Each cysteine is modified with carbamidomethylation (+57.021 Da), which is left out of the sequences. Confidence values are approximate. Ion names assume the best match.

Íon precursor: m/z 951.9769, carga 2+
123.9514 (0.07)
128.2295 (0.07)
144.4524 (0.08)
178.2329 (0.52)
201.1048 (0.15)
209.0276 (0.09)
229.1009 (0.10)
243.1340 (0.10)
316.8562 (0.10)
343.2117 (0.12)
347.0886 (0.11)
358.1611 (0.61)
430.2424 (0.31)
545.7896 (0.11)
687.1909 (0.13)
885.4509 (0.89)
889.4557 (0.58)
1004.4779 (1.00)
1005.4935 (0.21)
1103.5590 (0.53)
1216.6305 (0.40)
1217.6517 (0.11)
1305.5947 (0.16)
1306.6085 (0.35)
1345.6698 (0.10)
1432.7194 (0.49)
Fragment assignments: 343.2117 is y3 +PAR, 430.2424 is y4 +S, 889.4557 is y8, 1004.4779 is y9 +N[Deamidated], 1103.5590 is y10 +V, 1216.6305 is y11 +L, 1345.6698 is y12 +E, 1432.7194 is y13 +S, 243.1340 is b2 +LE, 358.1611 is b3 +D
Potential peptides:
- LEDISELVN[Deamidated]SCLVSPAR (confidence 99%)
Monoisotopic mass: 1901.9404 Da
Precursor mass error: -0.6 ppm
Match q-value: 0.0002

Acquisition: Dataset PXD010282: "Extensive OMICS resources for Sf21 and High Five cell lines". Species listed for the study: Spodoptera frugiperda and Trichoplusia ni. Recorded for this sample: strain: High Five; material: cells; extract: tryptic peptides, high pH reversed-phase prefractionated; method: MaxQuant Andromeda peak list, HCD FTMS. The peptides come from proteins digested with trypsin. These are deconvoluted peaks, so an ion of higher charge, the precursor included, can appear at its 1+ m/z.